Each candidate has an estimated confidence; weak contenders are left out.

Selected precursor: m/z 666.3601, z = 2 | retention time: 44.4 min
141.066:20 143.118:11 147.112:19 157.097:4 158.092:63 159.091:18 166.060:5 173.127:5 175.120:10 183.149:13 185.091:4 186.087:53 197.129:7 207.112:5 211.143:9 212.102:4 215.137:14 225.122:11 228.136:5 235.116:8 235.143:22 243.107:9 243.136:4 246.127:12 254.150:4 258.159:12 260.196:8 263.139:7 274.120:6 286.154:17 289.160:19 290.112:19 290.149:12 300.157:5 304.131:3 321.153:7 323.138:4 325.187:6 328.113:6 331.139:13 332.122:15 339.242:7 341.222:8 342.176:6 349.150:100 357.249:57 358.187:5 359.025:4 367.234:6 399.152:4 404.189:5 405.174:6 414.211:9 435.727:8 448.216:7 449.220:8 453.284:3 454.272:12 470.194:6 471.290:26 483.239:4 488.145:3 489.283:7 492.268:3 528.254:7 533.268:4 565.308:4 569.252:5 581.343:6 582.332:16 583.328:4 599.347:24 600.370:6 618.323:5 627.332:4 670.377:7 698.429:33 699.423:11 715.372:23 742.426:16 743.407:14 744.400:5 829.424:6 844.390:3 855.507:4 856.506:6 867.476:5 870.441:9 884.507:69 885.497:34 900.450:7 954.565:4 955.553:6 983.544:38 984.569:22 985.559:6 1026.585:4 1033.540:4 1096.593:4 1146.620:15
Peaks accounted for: 147.112 = y1 +K; 260.196 = y2 +L; 357.249 = y3 +P; 471.290 = y4 +N; 599.347 = y5 +Q; 884.507 = y7 +WV; 1146.620 = y9 +YV; 186.087 = b2 +NA; 349.150 = b3 +Y; 448.216 = b4 +V; 453.284 = y4-H2O; 454.272 = y4-NH3; 867.476 = y7-NH3; 565.308 = y9-NH3++; 331.139 = b3-H2O; 332.122 = b3-NH3; 844.390 = b7-NH3; 158.092 = a2; 321.153 = a3; 183.149 = internal PL-CO; 211.143 = internal PL; 212.102 = internal NP; 235.143 = internal YV-CO; 243.107 = internal QN; 258.159 = internal VW-CO; 263.139 = internal YV; 286.154 = internal VW; 325.187 = internal NPL; 342.176 = internal VQN; 414.211 = internal WVQ; 449.220 = internal YVW; 528.254 = internal WVQN; 159.091 = immonium W
Sequence: NAYVWVQNPLK, 99%
PTMs: none
Formula: C63H94N16O16
Monoisotopic mass: 1330.7034 Da
Precursor error: +1.7 ppm
Matched intensity: 52%
Backbone bonds with an ion: 8 of 10
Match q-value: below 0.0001
Protein: Epididymal secretory protein E3-beta (EDDM3B, P56851)
Precursor neutral mass: 1330.706 Da
Probable co-eluting peptide: KGSHIFEALLANPEGSGLR (3+), giving 618.323 = y6; 715.372 = y7; 870.441 = b8; 900.450 = y9

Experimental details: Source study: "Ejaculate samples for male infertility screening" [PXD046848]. Species sampled: Homo sapiens. The study compares the proteome of whole ejaculate with the proteomes of seminal plasma and spermatozoa separated from the same ejaculate. The aim is to judge whether ejaculate can serve as a simple specimen for protein markers of male fertility. Semen came from three healthy normozoospermic fertile donors; each fraction was measured by label-free shotgun proteomics with technical replicate injections. Sample details: material: spermatozoa; clinical group: healthy normozoospermic fertile. The protease here was trypsin. Tandem mass spectra were obtained on Q Exactive HF.